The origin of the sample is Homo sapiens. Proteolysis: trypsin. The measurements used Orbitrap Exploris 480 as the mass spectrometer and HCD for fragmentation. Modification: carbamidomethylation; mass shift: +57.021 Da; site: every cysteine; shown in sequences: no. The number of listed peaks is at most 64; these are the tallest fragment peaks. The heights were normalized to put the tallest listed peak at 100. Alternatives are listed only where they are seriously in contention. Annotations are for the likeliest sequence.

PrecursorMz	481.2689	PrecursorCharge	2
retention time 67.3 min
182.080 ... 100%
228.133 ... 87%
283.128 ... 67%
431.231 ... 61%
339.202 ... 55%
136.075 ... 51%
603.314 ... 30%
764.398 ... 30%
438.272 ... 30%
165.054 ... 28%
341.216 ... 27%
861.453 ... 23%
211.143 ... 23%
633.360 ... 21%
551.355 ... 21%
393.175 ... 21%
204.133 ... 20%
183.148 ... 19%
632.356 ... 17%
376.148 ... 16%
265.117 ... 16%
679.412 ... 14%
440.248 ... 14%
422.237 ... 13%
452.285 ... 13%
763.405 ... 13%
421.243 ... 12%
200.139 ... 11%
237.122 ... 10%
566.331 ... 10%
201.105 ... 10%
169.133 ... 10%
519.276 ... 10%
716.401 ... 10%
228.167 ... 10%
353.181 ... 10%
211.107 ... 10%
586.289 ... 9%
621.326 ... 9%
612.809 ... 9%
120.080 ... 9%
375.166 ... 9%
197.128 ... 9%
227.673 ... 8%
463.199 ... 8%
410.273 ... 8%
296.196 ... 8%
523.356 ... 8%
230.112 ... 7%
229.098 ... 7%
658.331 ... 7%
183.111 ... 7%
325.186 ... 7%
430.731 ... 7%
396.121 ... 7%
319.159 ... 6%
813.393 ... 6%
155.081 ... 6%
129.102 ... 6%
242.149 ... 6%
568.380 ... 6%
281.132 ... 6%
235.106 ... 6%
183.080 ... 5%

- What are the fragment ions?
  182.080 (y1 +Y), 283.128 (y2 +T), 621.326 (y5 +PIQ), 228.133 (b2 +IN), 341.216 (b3 +L), 438.272 (b4 +P), 551.355 (b5 +I), 679.412 (b6 +Q), 265.117 (y2-H2O), 393.175 (y3-H2O), 603.314 (y5-H2O), 716.401 (y6-H2O), 211.107 (b2-NH3), 421.243 (b4-NH3), 200.139 (a2), 410.273 (a4), 523.356 (a5), 183.148 (internal-LP-CO), 211.143 (internal-LP), 230.112 (internal-QT), 242.149 (internal-IQ), 325.186 (internal-NLP), 339.202 (internal-PIQ), 440.248 (internal-PIQT), 452.285 (internal-LPIQ), 136.075 (imm. Y)

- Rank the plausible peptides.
  INLPIQTY (very strong, 99%)

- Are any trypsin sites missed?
  None.

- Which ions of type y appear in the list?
  y1, y2 and y5.